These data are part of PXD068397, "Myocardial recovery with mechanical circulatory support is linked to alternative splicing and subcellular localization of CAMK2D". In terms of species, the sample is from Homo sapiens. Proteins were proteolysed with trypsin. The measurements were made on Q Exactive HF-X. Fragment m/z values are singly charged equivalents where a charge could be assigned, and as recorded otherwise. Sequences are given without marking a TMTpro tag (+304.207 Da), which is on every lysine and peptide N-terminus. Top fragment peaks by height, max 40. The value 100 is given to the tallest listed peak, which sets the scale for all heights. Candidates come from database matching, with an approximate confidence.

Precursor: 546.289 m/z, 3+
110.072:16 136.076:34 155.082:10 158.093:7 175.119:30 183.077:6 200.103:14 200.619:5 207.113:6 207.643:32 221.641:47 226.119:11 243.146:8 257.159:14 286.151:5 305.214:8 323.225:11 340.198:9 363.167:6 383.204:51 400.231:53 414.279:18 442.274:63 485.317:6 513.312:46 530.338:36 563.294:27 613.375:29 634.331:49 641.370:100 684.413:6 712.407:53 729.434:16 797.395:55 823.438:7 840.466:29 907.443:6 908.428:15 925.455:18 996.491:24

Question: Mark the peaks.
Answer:
b3: 641.370
b1: 442.274
y7: 797.395
y4: 400.231
b4: 712.407
y4-NH3: 383.204
y6: 634.331
b1++: 221.641
b2: 513.312
Y immonium: 136.076
y1: 175.119
b5: 840.466
a3: 613.375
y5: 563.294
y9: 996.491
y8: 925.455
a1: 414.279
H immonium: 110.072
y8-NH3: 908.428
b2++: 257.159
internal AQ: 200.103
internal PGA: 226.119
internal PG: 155.082
cleaved tag: 305.214
y1-NH3: 158.093
b5-NH3: 823.438
internal AQY: 363.167
a2: 485.317
a4: 684.413
y3-NH3: 286.151
y4++: 200.619

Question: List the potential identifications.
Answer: HAQAQYAYPGAR
Confidence in the match: confident

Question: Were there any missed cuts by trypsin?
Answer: No site was missed.